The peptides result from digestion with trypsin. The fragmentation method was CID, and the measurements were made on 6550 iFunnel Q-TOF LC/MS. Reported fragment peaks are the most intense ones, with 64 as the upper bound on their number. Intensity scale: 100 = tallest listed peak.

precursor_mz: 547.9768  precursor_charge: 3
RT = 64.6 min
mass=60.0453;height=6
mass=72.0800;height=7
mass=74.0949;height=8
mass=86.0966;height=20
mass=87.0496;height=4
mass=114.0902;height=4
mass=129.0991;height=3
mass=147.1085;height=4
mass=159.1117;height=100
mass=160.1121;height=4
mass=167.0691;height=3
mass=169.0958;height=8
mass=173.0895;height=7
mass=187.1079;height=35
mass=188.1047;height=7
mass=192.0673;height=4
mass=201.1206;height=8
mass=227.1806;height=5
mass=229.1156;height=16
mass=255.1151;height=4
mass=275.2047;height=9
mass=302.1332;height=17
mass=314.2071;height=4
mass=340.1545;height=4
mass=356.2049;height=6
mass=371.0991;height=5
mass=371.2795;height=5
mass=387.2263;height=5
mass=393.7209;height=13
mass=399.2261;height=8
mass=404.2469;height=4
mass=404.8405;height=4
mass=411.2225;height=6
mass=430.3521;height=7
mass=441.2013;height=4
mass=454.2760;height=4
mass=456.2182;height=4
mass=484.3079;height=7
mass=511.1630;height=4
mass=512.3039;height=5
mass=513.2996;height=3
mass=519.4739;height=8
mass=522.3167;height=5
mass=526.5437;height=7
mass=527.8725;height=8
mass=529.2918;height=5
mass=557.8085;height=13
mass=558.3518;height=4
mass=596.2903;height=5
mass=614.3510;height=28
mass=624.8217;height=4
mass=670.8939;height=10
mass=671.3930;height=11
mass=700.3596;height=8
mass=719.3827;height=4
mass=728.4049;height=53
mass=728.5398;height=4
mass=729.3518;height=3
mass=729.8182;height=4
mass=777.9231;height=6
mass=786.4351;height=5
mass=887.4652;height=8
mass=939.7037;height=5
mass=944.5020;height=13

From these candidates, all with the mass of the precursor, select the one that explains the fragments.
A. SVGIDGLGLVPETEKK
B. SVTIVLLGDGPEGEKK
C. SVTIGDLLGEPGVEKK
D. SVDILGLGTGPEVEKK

D = SVDILGLGTGPEVEKK. Tally of matched b and y ions: 4 for A, 4 for B, 6 for C and 12 for D.

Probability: 99%
Fragment matches: y2+ = 275.2047; y3+ = 404.2469; y7+ = 786.4351; y7++ = 393.7209; y9+ = 944.5020; y10++ = 529.2918; y11++ = 557.8085; y12++ = 614.3510; y13++ = 670.8939; y14++ = 728.4049; b2+ = 187.1079; b3+ = 302.1332; y3-NH3+ = 387.2263; y6-H2O++ = 356.2049; b2-H2O+ = 169.0958; a1+ = 60.0453; a2+ = 159.1117; int DI = 229.1156; int DILG = 399.2261; imm V = 72.0800; imm L/I = 86.0966; y13++ isotope = 671.3930